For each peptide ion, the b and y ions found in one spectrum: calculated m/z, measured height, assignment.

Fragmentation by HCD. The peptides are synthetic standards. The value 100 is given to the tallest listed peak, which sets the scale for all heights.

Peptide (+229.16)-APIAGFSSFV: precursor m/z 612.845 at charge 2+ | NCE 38
118.086: 1% <y1>
265.155: 17% <y2>
301.207: 23% <b1>
398.260: 3% <b2>
511.344: 28% <b3>
582.381: 31% <b4>
639.403: 100% <b5>
786.471: 16% <b6>
873.503: 10% <b7>
960.535: 9% <b8>

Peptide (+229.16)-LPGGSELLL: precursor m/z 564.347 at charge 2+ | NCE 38
132.102: 4% <y1>
245.186: 12% <y2>
343.254: 26% <b1>
497.328: 2% <b3>
554.350: 11% <b4>
641.382: 13% <b5>
770.425: 100% <b6>
883.509: 35% <b7>
996.593: 3% <b8>

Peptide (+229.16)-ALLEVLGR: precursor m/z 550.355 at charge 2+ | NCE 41
175.119: 44% <y1>
232.140: 10% <y2>
301.207: 32% <b1>
345.224: 7% <y3>
414.291: 36% <b2>
444.293: 27% <y4>
527.375: 34% <b3>
573.336: 8% <y5>
656.418: 100% <b4>
686.420: 13% <y6>
755.486: 36% <b5>
799.504: 15% <y7>
868.570: 6% <b6>

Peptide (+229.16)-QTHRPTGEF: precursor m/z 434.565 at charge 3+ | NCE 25
120.081: 18% <immonium F>
166.086: 30% <y1>
298.671: 1% <b3^2>
376.722: 7% <b4^2>
475.772: 3% <b6^2>
504.283: 17% <b7^2>
550.251: 1% <y5>
568.804: 100% <b8^2>
706.352: 2% <y6>

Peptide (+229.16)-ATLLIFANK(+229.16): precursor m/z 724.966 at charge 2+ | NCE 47
301.207: 57% <b1>
376.276: 25% <y1>
402.255: 100% <b2>
490.319: 21% <y2>
515.339: 95% <b3>
561.356: 20% <y3>
628.423: 76% <b4>
708.424: 20% <y4>
741.507: 20% <b5>
821.508: 7% <y5>
888.576: 6% <b6>
934.592: 3% <y6>
959.613: 1% <b7>

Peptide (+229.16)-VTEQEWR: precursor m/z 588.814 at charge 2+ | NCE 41
175.119: 76% <y1>
329.239: 40% <b1>
361.198: 100% <y2>
430.286: 25% <b2>
490.241: 5% <y3>
559.329: 54% <b3>
618.299: 22% <y4>
687.387: 50% <b4>
747.342: 5% <y5>
816.430: 45% <b5>
848.390: 24% <y6>

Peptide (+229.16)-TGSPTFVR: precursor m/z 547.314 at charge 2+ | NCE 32
175.119: 100% <y1>
274.187: 5% <y2>
331.218: 18% <b1>
388.239: 6% <b2>
421.256: 3% <y3>
475.271: 29% <b3>
619.356: 16% <y5>
673.372: 56% <b5>
706.388: 10% <y6>
763.410: 33% <y7>
820.440: 84% <b6>
919.509: 46% <b7>

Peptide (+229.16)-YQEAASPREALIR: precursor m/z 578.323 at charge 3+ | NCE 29
175.119: 73% <y1>
288.203: 3% <y2>
393.234: 9% <b1>
427.764: 11% <y7^2>
471.280: 2% <y8^2>
472.324: 12% <y4>
506.799: 2% <y9^2>
521.292: 11% <b2>
542.317: 100% <y10^2>
566.801: 8% <b8^2>
601.367: 8% <y5>
606.838: 6% <y11^2>
631.322: 11% <b9^2>
650.335: 46% <b3>
666.841: 13% <b10^2>
670.868: 13% <y12^2>
721.372: 16% <b4>
723.383: 67% <b11^2>
779.925: 71% <b12^2>
792.409: 15% <b5>
879.441: 10% <b6>

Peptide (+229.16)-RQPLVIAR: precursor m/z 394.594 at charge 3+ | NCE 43
175.119: 100% <y1>
193.639: 44% <b1^2>
246.156: 27% <y2>
257.669: 15% <b2^2>
306.195: 16% <b3^2>
359.240: 51% <y3>
362.737: 50% <b4^2>
386.271: 44% <b1>
412.271: 27% <b5^2>
458.309: 60% <y4>
468.813: 4% <b6^2>
514.330: 5% <b2>
571.393: 17% <y5>
611.383: 1% <b3>
668.445: 21% <y6>
724.467: 6% <b4>
796.504: 4% <y7>
823.535: 5% <b5>

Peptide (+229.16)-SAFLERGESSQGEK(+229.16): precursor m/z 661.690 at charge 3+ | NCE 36
317.202: 23% <b1>
376.276: 100% <y1>
388.239: 23% <b2>
467.271: 23% <b6^2>
505.318: 15% <y2>
535.308: 38% <b3>
560.303: 23% <b8^2>
562.340: 69% <y3>
603.819: 38% <b9^2>
648.392: 31% <b4>
690.398: 23% <y4>
711.365: 15% <b11^2>
724.881: 8% <y11^2>
739.875: 8% <b12^2>
777.430: 62% <y5>
798.415: 23% <y12^2>
804.397: 23% <b13^2>
833.934: 23% <y13^2>
864.462: 38% <y6>
1050.526: 31% <y8>